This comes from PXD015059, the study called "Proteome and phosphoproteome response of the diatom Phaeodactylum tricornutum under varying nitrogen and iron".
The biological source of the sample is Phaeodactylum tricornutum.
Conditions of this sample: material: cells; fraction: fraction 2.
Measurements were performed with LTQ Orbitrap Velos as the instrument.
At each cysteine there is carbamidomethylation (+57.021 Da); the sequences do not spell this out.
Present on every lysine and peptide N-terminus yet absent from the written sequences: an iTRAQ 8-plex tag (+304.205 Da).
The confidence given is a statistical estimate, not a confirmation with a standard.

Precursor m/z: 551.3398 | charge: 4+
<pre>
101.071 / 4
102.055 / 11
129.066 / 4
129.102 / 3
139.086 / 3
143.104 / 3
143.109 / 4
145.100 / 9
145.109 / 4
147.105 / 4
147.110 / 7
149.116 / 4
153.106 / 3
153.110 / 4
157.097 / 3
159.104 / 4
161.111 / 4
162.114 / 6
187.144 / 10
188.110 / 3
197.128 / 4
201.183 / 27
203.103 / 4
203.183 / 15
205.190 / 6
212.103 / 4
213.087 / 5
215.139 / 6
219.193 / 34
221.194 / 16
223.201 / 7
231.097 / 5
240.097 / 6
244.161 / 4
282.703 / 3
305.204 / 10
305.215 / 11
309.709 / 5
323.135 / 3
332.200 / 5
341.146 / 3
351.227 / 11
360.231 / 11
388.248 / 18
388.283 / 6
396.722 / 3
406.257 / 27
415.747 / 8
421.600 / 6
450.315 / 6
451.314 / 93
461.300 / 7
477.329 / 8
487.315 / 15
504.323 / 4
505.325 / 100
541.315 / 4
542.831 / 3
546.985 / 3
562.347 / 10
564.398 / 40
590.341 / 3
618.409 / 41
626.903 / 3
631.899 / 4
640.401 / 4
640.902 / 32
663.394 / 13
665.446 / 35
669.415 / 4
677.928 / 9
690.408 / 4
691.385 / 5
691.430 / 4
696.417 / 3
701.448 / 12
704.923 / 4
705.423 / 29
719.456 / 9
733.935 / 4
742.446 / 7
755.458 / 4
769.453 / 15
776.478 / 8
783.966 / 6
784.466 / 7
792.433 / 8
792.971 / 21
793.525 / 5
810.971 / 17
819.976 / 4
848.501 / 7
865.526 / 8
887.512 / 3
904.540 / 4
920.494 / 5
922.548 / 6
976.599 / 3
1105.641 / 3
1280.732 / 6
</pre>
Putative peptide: TVITEKEQTIK
Est. probability: 0.99
Next best: none close
PTMs: only the fixed ones
Chemical formula: C77[13C]21H172N23[15N]3O29
Cleavages seen: 10 of 10
Precursor neutral mass: 2201.330 Da
Stretches of unproven order: none
Peaks accounted for: 101.071 (Imm-Q), 102.055 (Imm-E), 187.144 (int(IT-CO)), 197.128 (int(IT-H2O)), 203.103 (int(TE-CO)), 213.087 (int(TE-H2O)), 215.139 (int(IT)), 231.097 (int(TE)), 282.703 (y2^2+), 305.215 (whole tag), 388.248 (y4-H2O^2+), 406.257 (b1), 451.314 (y1), 477.329 (a2), 487.315 (b2-H2O), 505.325 (b2), 562.347 (int(EK)), 564.398 (y2), 618.409 (b3), 631.899 (b6-H2O^2+), 640.902 (b6^2+), 663.394 (int(TEK)), 665.446 (y3), 669.415 (y6-NH3^2+), 677.928 (y6^2+), 690.408 (int(KEQ)), 691.385 (int(EKE)), 696.417 (b7-H2O^2+), 701.448 (b4-H2O), 705.423 (b7^2+), 719.456 (b4), 733.935 (y7-NH3^2+), 742.446 (y7^2+), 769.453 (b8^2+), 776.478 (y4-NH3), 783.966 (y8-H2O^2+), 784.466 (y8-H2O^2+ 13C), 792.433 (int(TEKE)), 792.971 (y8^2+), 810.971 (b9-H2O^2+), 819.976 (b9^2+), 848.501 (b5), 904.540 (y5-H2O), 922.548 (y5)